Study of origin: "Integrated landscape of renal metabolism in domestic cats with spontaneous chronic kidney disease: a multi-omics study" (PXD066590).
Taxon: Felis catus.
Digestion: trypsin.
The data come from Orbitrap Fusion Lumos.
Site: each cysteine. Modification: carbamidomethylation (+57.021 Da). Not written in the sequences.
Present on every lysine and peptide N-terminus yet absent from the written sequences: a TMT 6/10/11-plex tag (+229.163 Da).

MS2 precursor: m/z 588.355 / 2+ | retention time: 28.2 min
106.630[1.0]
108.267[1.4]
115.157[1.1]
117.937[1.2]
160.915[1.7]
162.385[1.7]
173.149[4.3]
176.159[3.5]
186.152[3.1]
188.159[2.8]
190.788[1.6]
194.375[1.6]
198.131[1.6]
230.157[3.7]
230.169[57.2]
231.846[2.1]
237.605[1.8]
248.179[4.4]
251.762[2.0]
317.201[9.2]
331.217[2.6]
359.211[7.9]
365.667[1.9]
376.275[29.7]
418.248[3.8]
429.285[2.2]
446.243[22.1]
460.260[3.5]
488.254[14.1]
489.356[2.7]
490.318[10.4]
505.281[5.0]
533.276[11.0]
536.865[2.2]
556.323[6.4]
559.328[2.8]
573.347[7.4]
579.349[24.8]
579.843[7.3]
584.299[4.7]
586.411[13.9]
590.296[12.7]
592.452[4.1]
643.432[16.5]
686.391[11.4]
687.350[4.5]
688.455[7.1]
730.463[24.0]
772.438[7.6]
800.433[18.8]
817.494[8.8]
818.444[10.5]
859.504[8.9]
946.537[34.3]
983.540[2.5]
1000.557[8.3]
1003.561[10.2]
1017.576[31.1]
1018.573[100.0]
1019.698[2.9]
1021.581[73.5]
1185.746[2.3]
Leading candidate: SESGPLK
Confidence: 99%
Modifications: only the fixed ones
Elemental formula: C46[13C]8H92N10[15N]2O16
Calculated mass: 1174.6963 Da
Cleavages seen: 6 of 6
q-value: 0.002
Protein's organism: Felis catus
Precursor neutral mass: 1174.695 Da
Residues whose order the peaks leave open: none
Annotated peaks: tag ion (230.169), b1 (317.201), y1 (376.275), a2 (418.248), b2 (446.243), y2 (489.356), a3 (505.281), b3 (533.276), precursor-H2O^2 (579.349), precursor-NH3^2 (579.843), y3 (586.411), b4 (590.296), y4 (643.432), b5 (687.350), y5 (730.463), a6 (772.438), b6 (800.433), y6 (859.504)